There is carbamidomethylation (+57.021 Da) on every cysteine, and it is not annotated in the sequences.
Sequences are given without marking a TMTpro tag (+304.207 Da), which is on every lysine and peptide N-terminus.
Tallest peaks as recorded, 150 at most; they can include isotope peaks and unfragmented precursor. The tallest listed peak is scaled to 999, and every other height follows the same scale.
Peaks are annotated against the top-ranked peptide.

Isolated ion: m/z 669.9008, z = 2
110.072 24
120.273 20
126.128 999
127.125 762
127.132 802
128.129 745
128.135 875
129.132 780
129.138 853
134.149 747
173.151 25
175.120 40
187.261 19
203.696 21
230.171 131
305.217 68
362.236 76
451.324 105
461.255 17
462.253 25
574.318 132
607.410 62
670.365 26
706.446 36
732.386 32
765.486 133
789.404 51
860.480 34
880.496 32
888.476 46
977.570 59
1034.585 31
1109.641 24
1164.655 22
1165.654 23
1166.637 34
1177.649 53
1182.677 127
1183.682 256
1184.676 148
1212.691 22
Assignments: 451.324 (y1+ +K), 607.410 (y3+ +GV), 765.486 (y5+ +GT), 880.496 (y6+ +D), 977.570 (y7+ +P), 362.236 (b1+ +G), 574.318 (b3+ +PD), 732.386 (b5+ +GT), 789.404 (b6+ +G), 888.476 (b7+ +V), 860.480 (a7+), 305.217 (whole tag), 126.128 (reporter), 127.125 (reporter), 127.132 (reporter), 128.129 (reporter), 128.135 (reporter), 129.132 (reporter), 129.138 (reporter), 134.149 (reporter)
Leading candidate: GPDGTGVK
Assignment confidence: very strong
Could also be: none in contention
Monoisotopic mass: 1337.7800 Da; Order not shown by the fragments: G4-T5

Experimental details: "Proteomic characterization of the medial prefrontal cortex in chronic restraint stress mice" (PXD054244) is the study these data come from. Derived from Mus musculus. Sample conditions: material: medial prefrontal cortex. The sample was digested using trypsin. The instrument in this experiment was Orbitrap Fusion Lumos.